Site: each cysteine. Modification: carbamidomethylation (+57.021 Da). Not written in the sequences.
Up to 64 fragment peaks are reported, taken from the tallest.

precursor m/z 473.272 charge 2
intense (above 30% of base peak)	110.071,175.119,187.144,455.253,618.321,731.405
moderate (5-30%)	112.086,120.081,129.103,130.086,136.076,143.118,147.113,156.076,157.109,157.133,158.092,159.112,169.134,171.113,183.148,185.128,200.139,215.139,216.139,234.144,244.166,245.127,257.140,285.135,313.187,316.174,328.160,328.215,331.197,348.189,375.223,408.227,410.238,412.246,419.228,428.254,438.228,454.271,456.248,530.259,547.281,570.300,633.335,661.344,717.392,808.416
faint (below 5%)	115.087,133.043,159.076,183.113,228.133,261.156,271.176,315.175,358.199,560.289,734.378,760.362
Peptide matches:
  TLLAQANSK - 0.99
PTMs: none; Monoisotopic mass: 944.5291 Da; Order not shown by the fragments: T1-L2
What each peak is: y1-H2O+ (129.103) | y1-NH3+ (130.086) | y1+ (147.113) | a2+ (187.144) | b2+ (215.139) | y2+ (234.144) | int LAQ (313.187) | y3+ (348.189) | y4+ (419.228) | y5-NH3+ (530.259) | y5+ (547.281) | y6+ (618.321) | y7+ (731.405)

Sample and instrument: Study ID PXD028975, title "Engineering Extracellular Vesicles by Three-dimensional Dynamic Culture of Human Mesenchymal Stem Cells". Sample organism: Homo sapiens. Sample conditions: strain: primary bone marrow mesenchymal stem cells; material: extracellular vesicles from conditioned medium; treatment: 3D dynamic aggregate culture; medium: alpha-MEM with 10% EV-depleted fetal bovine serum; extract: PEG precipitation, S-trap digest, high pH reversed-phase fractionation. Enzymatic digestion was performed using trypsin. What were the spectra measured on? Q Exactive HF.